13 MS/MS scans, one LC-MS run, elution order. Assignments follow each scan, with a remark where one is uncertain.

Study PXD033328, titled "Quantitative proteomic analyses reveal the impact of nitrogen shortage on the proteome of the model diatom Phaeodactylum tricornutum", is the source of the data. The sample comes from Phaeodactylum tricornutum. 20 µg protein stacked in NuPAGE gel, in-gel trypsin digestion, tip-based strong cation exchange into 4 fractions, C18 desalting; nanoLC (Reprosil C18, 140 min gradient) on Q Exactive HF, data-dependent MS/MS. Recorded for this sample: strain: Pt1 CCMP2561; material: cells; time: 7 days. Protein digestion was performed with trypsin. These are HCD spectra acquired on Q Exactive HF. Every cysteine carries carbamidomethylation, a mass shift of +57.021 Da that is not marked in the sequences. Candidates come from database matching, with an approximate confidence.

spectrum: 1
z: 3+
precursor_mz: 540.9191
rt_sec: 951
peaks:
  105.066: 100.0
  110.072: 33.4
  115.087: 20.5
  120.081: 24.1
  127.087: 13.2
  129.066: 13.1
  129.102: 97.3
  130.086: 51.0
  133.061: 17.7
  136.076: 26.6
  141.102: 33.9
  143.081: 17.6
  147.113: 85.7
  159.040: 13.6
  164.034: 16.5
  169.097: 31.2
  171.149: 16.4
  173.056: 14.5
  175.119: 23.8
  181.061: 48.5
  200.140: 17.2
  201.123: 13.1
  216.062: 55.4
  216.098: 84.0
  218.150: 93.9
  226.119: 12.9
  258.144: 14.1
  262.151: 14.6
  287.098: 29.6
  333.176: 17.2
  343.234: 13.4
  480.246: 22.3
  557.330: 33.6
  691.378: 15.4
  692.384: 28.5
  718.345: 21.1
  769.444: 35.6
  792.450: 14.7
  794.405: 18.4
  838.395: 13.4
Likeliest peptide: SQAAM(ox)NAHNTVFDAK, probability 90%
PTMs: oxidation on M5
Error: -0.5 ppm
Ions assigned: [(147.113, "y1"), (218.150, "y2"), (333.176, "y3"), (480.246, "y4"), (794.405, "y7"), (216.098, "b2"), (129.102, "y1-H2O"), (130.086, "y1-NH3"), (200.140, "y2-H2O"), (201.123, "y2-NH3"), (110.072, "immonium H"), (120.081, "immonium F")]

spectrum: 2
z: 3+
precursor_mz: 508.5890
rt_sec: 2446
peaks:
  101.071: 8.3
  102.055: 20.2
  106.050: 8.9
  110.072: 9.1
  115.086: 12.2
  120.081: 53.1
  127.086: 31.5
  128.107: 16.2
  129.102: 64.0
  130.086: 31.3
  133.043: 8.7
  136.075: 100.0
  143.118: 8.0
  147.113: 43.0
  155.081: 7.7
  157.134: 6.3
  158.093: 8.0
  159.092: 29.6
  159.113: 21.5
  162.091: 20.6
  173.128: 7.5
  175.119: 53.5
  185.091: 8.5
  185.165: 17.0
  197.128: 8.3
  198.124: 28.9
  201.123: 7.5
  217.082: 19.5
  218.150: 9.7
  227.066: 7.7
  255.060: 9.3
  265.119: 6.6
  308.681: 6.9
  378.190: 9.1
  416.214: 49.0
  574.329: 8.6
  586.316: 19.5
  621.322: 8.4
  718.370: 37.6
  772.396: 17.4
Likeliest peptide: AACYNIIPSSTGAAK, probability 90%
PTMs: only the fixed ones
Error: +0.1 ppm
Ions assigned: [(147.113, "y1"), (218.150, "y2"), (621.322, "y7"), (718.370, "y8"), (129.102, "y1-H2O"), (130.086, "y1-NH3"), (201.123, "y2-NH3"), (115.086, "a2"), (133.043, "immonium C(cam)"), (136.075, "immonium Y")]

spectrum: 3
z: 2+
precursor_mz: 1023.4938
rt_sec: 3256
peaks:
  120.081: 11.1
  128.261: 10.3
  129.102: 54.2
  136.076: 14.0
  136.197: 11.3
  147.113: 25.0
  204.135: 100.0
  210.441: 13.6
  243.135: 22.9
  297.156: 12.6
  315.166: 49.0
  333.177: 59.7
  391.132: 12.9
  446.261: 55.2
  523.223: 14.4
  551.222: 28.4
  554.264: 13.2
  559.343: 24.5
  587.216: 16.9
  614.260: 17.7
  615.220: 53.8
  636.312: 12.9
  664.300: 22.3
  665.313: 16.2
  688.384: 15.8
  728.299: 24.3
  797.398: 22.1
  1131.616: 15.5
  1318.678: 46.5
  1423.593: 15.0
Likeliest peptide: AGDM(ox)SHISTGGGASLELLEGK, probability 90%
PTMs: oxidation on M4
Error: -0.2 ppm
Ions assigned: [(147.113, "y1"), (204.135, "y2"), (333.177, "y3"), (446.261, "y4"), (559.343, "y5"), (688.384, "y6"), (1318.678, "y14"), (391.132, "b4"), (615.220, "b6"), (728.299, "b7"), (129.102, "y1-H2O"), (315.166, "y3-H2O"), (551.222, "b6-CH4SO"), (664.300, "b7-CH4SO"), (614.260, "b14-H2O²⁺"), (243.135, "LE internal")]

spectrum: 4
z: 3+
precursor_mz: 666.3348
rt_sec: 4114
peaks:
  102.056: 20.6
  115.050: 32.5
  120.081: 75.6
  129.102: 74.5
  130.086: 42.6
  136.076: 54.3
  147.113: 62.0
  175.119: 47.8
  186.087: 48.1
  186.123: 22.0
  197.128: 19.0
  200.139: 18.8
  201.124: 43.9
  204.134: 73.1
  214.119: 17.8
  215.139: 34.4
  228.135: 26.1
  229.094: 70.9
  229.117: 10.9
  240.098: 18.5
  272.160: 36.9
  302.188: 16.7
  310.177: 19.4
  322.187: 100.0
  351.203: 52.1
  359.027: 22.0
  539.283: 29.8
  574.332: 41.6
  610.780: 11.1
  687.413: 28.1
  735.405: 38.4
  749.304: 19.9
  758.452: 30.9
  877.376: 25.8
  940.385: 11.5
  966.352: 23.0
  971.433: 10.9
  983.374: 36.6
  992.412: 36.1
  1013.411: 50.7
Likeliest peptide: ELVNAYTELNDPVTQYK, probability 90%
PTMs: none
Error: +1.8 ppm
Ions assigned: [(147.113, "y1"), (310.177, "y2"), (539.283, "y4"), (735.405, "y6"), (129.102, "y1-H2O"), (130.086, "y1-NH3"), (102.056, "a1"), (215.139, "a2"), (136.076, "immonium Y")]

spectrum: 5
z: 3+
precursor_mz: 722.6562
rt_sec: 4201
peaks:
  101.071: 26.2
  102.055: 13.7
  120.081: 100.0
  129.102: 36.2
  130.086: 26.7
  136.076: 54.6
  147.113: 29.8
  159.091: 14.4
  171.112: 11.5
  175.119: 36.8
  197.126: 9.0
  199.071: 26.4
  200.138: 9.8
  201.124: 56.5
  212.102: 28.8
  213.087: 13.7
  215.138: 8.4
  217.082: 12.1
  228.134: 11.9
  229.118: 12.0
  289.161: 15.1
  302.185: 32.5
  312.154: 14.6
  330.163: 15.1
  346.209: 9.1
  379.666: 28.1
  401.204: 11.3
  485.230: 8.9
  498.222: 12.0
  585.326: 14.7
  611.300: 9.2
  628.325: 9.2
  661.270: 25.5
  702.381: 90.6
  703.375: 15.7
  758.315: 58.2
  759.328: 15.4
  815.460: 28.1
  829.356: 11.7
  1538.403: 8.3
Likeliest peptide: FGGDATLIGDEGGFAPPCDNR, probability 90%
PTMs: only the fixed ones
Error: -0.7 ppm
Ions assigned: [(175.119, "y1"), (289.161, "y2"), (661.270, "y5"), (758.315, "y6"), (379.666, "y6²⁺"), (829.356, "y7"), (401.204, "DATL internal"), (102.055, "immonium E"), (120.081, "immonium F")]

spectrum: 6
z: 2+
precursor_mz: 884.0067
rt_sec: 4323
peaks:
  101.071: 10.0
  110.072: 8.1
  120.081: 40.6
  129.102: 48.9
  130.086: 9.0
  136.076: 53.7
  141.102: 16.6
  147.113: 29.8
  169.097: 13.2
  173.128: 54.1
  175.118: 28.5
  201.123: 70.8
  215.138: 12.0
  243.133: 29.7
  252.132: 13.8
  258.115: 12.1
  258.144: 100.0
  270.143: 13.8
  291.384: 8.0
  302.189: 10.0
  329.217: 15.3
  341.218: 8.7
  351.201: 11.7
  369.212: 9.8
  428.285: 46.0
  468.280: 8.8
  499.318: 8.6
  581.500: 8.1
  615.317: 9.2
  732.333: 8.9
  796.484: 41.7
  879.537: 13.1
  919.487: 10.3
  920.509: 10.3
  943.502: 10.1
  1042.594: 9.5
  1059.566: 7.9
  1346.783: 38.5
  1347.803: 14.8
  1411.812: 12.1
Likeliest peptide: SLGVPATVVM(ox)PTVAPLAK, probability 90%
PTMs: oxidation on M10
Error: -1.3 ppm
Ions assigned: [(147.113, "y1"), (428.285, "y4"), (499.318, "y5"), (796.484, "y8"), (1042.594, "y10"), (201.123, "b2"), (258.144, "b3"), (129.102, "y1-H2O"), (130.086, "y1-NH3"), (173.128, "a2"), (141.102, "PA-CO internal"), (169.097, "PA internal"), (252.132, "PAT-H2O internal"), (270.143, "PAT internal"), (369.212, "VPAT internal"), (468.280, "PATVV internal"), (615.317, "PATVVM(ox) internal")]

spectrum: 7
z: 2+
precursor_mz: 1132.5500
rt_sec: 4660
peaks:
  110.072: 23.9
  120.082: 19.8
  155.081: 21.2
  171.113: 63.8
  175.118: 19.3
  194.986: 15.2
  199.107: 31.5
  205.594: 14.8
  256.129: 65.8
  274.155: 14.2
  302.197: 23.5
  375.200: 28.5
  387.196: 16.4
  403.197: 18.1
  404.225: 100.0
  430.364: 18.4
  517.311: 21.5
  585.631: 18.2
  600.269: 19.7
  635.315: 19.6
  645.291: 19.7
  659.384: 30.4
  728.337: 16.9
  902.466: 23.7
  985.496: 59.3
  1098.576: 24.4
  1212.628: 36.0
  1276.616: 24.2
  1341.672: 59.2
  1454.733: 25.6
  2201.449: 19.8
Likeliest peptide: TPGFSGAQLENLM(ox)NEAAISAAR, probability 90%
PTMs: oxidation on M13
Error: -2.1 ppm
Ions assigned: [(175.118, "y1"), (404.225, "y4"), (517.311, "y5"), (659.384, "y7"), (902.466, "y9"), (199.107, "b2"), (256.129, "b3"), (403.197, "b4"), (387.196, "y4-NH3"), (1212.628, "y12-CH4SO"), (1341.672, "y13-CH4SO"), (728.337, "b8-H2O"), (171.113, "a2"), (375.200, "a4"), (155.081, "PG internal"), (120.082, "immonium F")]

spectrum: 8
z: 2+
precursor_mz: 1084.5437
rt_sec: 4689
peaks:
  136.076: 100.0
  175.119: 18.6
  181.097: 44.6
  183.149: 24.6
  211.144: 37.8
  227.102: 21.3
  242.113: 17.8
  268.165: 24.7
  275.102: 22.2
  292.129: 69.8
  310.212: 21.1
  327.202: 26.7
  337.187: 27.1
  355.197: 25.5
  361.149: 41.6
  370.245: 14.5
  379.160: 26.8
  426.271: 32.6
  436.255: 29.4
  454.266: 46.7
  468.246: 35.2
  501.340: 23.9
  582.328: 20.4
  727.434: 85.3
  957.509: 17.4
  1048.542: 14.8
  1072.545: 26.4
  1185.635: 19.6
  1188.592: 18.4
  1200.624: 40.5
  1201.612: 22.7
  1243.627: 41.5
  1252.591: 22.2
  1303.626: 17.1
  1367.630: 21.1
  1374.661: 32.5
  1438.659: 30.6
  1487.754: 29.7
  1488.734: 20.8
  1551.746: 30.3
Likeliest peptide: VSGPLVIADGM(ox)SGAAM(ox)YELVR, probability 60%; or none of these, probability 40%
Ions assigned: [(175.119, "y1"), (454.266, "b5"), (370.245, "y3-NH3"), (1048.542, "y10-CH4SO"), (1252.591, "y12-CH4SO"), (1367.630, "y13-CH4SO"), (1438.659, "y14-CH4SO"), (1551.746, "y15-CH4SO"), (436.255, "b5-H2O"), (426.271, "a5"), (136.076, "immonium Y")]

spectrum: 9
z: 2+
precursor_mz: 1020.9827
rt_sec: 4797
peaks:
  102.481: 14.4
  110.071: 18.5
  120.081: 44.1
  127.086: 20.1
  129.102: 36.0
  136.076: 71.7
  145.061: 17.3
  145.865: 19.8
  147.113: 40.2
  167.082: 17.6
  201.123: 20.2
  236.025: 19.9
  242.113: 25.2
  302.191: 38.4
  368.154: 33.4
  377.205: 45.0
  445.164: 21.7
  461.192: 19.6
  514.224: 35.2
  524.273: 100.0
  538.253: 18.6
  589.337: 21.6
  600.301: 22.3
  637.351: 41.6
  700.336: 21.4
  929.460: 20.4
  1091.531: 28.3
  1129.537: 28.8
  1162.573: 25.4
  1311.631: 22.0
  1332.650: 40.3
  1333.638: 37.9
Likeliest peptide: AGSGSATLSM(ox)AYAGYLFTEK, probability 90%
PTMs: oxidation on M10
Error: -0.1 ppm
Ions assigned: [(147.113, "y1"), (377.205, "y3"), (524.273, "y4"), (637.351, "y5"), (1091.531, "y9"), (1162.573, "y10"), (129.102, "y1-H2O"), (1332.650, "y12-CH4SO"), (514.224, "b7-H2O"), (145.061, "GS internal"), (201.123, "LS internal"), (120.081, "immonium F"), (136.076, "immonium Y")]

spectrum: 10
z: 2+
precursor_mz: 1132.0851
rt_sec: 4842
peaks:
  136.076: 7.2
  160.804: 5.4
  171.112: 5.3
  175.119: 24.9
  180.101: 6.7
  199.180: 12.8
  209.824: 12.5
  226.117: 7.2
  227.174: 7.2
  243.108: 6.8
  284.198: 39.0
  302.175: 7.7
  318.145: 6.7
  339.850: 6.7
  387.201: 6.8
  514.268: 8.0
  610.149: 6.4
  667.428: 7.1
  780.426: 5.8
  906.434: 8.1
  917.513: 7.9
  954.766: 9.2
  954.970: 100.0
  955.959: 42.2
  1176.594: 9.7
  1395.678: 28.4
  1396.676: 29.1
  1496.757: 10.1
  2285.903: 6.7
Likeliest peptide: LIGAPPGYVGYEEGGVLTESVR, probability 90%
PTMs: none
Error: +1.1 ppm
Ions assigned: [(175.119, "y1"), (917.513, "y9"), (1395.678, "y13"), (906.434, "y17²⁺"), (954.970, "y18²⁺"), (227.174, "b2"), (284.198, "b3"), (199.180, "a2"), (171.112, "IG internal"), (226.117, "GAP internal"), (318.145, "PGY internal"), (514.268, "PPGYV internal"), (136.076, "immonium Y"), (1396.676, "y13 M+1")]

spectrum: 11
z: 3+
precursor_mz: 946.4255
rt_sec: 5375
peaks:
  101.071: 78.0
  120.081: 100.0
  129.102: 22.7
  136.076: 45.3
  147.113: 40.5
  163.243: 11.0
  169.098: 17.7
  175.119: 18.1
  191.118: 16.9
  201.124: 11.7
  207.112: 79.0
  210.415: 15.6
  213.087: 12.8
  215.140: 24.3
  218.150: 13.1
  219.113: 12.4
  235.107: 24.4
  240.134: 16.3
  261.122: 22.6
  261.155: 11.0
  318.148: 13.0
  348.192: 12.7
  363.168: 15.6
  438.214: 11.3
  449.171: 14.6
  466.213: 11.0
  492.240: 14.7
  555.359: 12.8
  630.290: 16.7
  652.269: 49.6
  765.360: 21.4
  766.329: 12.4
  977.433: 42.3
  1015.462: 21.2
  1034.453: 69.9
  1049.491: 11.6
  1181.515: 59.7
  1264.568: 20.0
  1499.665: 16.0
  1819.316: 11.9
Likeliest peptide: SFQPAAFGGESPYAVM(ox)FGPDICGSSNK, probability 90%
PTMs: oxidation on M16
Error: +2.6 ppm
Ions assigned: [(147.113, "y1"), (261.155, "y2"), (492.240, "y5"), (652.269, "y6"), (765.360, "y7"), (977.433, "y9"), (1034.453, "y10"), (1181.515, "y11"), (235.107, "b2"), (363.168, "b3"), (129.102, "y1-H2O"), (1264.568, "y12-CH4SO"), (207.112, "a2"), (169.098, "PA internal"), (191.118, "AF-CO internal"), (213.087, "PD internal"), (219.113, "AF internal"), (240.134, "PAA internal"), (261.122, "PY internal"), (318.148, "AVM(ox) internal"), (101.071, "immonium Q"), (120.081, "immonium F"), (136.076, "immonium Y")]

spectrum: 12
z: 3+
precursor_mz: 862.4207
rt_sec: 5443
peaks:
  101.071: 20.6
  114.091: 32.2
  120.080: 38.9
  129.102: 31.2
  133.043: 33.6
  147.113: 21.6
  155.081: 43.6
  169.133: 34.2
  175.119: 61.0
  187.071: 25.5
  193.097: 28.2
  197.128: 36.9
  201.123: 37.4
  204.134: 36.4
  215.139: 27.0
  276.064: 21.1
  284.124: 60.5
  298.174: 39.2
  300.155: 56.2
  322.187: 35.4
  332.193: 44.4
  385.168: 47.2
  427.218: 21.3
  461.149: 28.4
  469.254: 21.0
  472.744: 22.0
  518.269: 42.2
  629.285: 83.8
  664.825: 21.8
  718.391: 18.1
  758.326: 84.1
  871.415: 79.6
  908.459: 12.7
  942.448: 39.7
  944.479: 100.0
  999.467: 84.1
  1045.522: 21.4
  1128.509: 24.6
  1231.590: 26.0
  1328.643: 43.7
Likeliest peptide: LSLTEDDVSPVTPGETPESLWGAGK, probability 90%
PTMs: none
Error: -5.5 ppm
Ions assigned: [(147.113, "y1"), (204.134, "y2"), (332.193, "y4"), (518.269, "y5"), (718.391, "y7"), (944.479, "y9"), (472.744, "y9²⁺"), (1045.522, "y10"), (1231.590, "y12"), (1328.643, "y13"), (664.825, "y13²⁺"), (201.123, "b2"), (129.102, "y1-H2O"), (942.448, "b9-H2O"), (284.124, "PGE internal"), (298.174, "PVT internal"), (385.168, "TPGE internal"), (427.218, "PESL internal"), (461.149, "TEDD internal")]

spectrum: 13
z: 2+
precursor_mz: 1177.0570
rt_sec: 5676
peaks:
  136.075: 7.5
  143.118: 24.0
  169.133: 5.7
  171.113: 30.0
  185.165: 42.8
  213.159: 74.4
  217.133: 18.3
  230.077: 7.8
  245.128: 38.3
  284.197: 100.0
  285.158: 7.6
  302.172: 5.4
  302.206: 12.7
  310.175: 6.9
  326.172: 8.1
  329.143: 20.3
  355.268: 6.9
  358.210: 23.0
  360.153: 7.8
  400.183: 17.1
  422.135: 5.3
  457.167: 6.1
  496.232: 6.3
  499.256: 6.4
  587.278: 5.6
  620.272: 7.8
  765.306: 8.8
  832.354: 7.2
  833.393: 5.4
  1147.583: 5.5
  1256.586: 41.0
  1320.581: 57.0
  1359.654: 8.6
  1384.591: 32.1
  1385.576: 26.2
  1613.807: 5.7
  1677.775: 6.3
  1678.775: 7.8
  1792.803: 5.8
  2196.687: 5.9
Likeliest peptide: IVAVNDPFIPVEYM(ox)EYM(ox)YK, probability 90%
PTMs: oxidation on M14 and oxidation on M17
Error: -2.7 ppm
Ions assigned: [(310.175, "y2"), (620.272, "y4"), (1384.591, "y10"), (213.159, "b2"), (284.197, "b3"), (832.354, "y6-CH4SO"), (1320.581, "y10-CH4SO"), (1677.775, "y13-CH4SO"), (1792.803, "y14-CH4SO"), (185.165, "a2"), (285.158, "AVN internal"), (326.172, "PVE internal"), (329.143, "VND internal"), (358.210, "PFI internal"), (360.153, "DPF internal"), (400.183, "AVND internal"), (136.075, "immonium Y"), (1678.775, "y13-CH4SO M+1")]